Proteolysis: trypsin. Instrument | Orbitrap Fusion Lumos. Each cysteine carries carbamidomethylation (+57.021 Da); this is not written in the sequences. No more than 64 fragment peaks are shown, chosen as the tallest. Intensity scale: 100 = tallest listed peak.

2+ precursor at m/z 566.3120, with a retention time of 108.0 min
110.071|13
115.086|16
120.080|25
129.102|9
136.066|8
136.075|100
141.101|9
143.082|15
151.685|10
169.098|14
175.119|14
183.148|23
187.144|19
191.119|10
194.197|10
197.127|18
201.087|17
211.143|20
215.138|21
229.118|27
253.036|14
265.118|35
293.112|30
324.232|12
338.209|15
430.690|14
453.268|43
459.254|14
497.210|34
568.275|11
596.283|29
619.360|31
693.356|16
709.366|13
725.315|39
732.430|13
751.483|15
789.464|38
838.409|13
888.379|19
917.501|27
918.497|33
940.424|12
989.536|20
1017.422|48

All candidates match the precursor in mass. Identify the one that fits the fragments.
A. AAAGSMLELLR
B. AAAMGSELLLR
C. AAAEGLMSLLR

The answer is C, AAAEGLMSLLR.

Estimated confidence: 99%
Peaks accounted for: {"a2": 115.086, "b2": 143.082, "y1": 175.119, "y5": 619.360, "y6": 732.430, "y7": 789.464, "y8": 918.497, "y9": 989.536}